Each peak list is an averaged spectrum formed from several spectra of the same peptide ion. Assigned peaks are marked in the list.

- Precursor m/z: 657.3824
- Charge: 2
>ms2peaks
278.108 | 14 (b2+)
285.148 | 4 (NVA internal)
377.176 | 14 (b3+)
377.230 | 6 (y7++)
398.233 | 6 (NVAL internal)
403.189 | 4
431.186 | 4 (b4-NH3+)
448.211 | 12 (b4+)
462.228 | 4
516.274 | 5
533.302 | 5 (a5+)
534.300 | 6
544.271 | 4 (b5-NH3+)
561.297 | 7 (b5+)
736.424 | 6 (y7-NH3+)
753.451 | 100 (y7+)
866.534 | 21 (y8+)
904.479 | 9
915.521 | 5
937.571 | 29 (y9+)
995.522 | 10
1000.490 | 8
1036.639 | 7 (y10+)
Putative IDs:
1. YNVALPPAILSR, probability 90%
Chemical formula: C61H100N16O16

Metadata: The material is from Zea mays. How were the ions fragmented? By CID.